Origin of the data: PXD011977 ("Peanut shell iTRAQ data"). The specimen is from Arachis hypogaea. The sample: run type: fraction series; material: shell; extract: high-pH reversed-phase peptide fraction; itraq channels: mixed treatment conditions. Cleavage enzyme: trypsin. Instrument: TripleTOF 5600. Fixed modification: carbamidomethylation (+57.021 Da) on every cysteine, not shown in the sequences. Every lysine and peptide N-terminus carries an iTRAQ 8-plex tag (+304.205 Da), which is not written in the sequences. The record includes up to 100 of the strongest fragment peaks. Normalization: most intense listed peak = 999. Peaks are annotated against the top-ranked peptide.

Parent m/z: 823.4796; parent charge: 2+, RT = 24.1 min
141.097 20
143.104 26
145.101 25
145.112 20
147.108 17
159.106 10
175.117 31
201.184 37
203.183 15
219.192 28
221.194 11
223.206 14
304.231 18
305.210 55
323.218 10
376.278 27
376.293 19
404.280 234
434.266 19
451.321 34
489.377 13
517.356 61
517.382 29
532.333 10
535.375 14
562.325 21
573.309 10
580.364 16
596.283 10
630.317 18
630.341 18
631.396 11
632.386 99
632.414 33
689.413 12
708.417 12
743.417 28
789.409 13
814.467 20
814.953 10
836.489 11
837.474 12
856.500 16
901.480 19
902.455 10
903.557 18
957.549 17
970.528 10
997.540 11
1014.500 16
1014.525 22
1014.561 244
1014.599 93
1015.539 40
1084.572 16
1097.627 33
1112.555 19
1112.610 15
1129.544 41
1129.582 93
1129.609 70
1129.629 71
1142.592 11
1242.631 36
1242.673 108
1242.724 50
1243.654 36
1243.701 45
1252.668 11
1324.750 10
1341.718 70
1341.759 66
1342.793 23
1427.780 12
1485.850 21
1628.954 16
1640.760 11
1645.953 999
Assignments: 175.12 (y1) | 573.31 (y5) | 630.34 (y6) | 743.42 (y7) | 1015.54 (y10) | 1129.58 (y11) | 1242.67 (y12) | 404.28 (b1) | 517.36 (b2) | 631.40 (b3) | 1112.56 (y11-NH3) | 376.29 (a1) | 489.38 (a2) | 814.47 (p-H2O++) | 814.95 (p-NH3++) | 305.21 (intact tag)
Suggested sequence: VLNGSQLGGQNVR [0.98]
Mods: only the fixed ones
Error: +14.1 ppm
Share of listed intensity explained: 22%
Cleavages seen: 7 of 12
Observed mass: 1644.945 Da